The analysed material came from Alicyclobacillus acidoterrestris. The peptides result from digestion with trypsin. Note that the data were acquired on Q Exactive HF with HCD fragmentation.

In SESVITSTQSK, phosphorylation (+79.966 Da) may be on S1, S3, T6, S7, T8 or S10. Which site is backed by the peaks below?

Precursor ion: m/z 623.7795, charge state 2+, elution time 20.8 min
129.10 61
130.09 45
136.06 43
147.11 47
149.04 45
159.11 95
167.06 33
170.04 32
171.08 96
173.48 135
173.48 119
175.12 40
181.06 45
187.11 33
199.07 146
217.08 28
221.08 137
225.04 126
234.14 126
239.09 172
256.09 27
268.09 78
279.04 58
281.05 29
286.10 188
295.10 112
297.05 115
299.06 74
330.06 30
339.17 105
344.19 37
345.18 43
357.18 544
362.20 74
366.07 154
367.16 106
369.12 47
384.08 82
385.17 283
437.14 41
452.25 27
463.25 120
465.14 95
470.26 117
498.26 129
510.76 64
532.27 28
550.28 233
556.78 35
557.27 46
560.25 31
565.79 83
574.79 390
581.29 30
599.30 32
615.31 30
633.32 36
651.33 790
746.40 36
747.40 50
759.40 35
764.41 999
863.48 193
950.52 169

The site turns out to be S1: S(+79.97)ESVITSTQSK. b(2) at 297.05 and y(9) at 950.52 can be matched with the modification on S1, but not with it on S3. The modification must be on S1, not on T6, to fit y(6) at 651.33, y(7) at 764.41 and y(8) at 863.48. The evidence from y(5) at 550.28, y(6) at 651.33 and y(7) at 764.41 fits S1 and not S7.

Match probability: 0.99
Matched peaks: 764.41 is y(7), 651.33 is y(6), 574.79 is p-H3PO4++, 385.17 is b(4)-H3PO4, 550.28 is y(5), 863.48 is y(8), 286.10 is b(3)-H3PO4, 950.52 is y(9), 366.07 is b(3)-H2O, 199.07 is b(2)-H3PO4, 498.26 is b(5)-H3PO4, 234.14 is y(2), 463.25 is y(4), 297.05 is b(2), 159.11 is internal SV-CO, 465.14 is b(4)-H2O, 384.08 is b(3), 362.20 is y(3), 129.10 is y(1)-H2O, 279.04 is b(2)-H2O, 147.11 is y(1), 130.09 is y(1)-NH3, 345.18 is y(3)-NH3, 344.19 is y(3)-H2O, 746.40 is y(7)-H2O, 633.32 is y(6)-H2O, 187.11 is internal SV, 599.30 is b(6)-H3PO4, 217.08 is internal ES, 532.27 is y(5)-H2O